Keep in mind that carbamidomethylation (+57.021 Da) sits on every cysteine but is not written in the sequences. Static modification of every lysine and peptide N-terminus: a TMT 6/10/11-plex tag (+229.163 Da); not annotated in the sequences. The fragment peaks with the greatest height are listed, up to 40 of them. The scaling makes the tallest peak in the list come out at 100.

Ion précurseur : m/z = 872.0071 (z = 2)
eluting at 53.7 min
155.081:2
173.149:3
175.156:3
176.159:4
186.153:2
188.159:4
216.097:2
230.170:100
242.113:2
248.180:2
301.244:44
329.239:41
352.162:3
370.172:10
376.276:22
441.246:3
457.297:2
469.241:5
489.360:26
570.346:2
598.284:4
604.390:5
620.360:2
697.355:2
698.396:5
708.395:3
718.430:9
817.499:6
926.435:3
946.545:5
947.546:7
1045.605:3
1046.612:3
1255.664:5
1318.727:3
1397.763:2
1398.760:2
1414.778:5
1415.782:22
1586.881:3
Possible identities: {"VPGSQVEVNDIK": "99%"}
PTMs: only the fixed ones; Formula: C71[13C]8H133N17[15N]2O24; Precursor mass error: +0.9 ppm; Explained intensity: 77%; Backbone bonds with an ion: 9 of 11; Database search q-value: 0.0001; Neutral mass: 1742.000 Da; Residues the ladder does not order: P2-S4
Annotation: internal-PG at 155.081, internal-SQ at 216.097, cleaved tag at 230.170, internal-PGS at 242.113, a1 at 301.244, b1 at 329.239, internal-PGSQ at 370.172, y1 at 376.276, internal-PGSQV at 469.241, y2 at 489.360, b4 at 570.346, internal-PGSQVE at 598.284, y3 at 604.390, y4 at 718.430, y5 at 817.499, y6 at 946.545, y7 at 1045.605, y7 M+1 at 1046.612, y11 at 1414.778

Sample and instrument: The study's record names Homo sapiens and Mus musculus. The sample: method: TMT isobaric labelling, high pH reversed-phase fractionation, nanoLC-MS/MS DDA; fraction: fraction 11. Proteolytic enzyme: trypsin. Fragment ions were generated by HCD.